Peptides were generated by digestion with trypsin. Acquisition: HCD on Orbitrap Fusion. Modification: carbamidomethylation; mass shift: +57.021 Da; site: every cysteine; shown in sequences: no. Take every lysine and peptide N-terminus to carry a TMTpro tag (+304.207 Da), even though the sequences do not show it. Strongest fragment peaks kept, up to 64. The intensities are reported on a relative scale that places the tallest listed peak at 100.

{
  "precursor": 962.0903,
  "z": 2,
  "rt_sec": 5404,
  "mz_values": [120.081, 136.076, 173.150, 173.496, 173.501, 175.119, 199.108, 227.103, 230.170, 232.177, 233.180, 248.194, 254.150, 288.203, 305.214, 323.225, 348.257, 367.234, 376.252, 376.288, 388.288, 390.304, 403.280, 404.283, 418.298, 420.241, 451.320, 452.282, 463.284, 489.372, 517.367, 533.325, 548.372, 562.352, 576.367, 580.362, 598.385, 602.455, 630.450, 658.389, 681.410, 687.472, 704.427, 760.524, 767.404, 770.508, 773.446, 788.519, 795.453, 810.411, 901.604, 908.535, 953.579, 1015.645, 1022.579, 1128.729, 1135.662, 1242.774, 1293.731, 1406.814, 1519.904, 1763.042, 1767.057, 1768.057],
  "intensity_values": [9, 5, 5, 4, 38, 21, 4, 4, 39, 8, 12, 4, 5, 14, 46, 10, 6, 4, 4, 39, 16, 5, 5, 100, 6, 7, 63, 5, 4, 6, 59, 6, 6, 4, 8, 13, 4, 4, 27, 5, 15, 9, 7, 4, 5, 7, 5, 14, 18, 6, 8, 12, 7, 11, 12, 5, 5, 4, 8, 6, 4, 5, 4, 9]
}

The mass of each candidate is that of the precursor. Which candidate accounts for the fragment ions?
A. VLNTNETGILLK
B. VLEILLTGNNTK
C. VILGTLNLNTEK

Answer C: VILGTLNLNTEK.

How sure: almost certain, 99%
Annotation: 451.320 is y1, 580.362 is y2, 681.410 is y3, 795.453 is y4, 908.535 is y5, 1022.579 is y6, 1135.662 is y7, 1293.731 is y9, 1406.814 is y10, 1519.904 is y11, 404.283 is b1, 517.367 is b2, 630.450 is b3, 687.472 is b4, 788.519 is b5, 901.604 is b6, 1015.645 is b7, 1128.729 is b8, 1242.774 is b9, 562.352 is y2-18, 770.508 is b5-18, 376.288 is a1, 489.372 is a2, 602.455 is a3, 760.524 is a5, 953.579 is parent-17^2, 305.214 is whole tag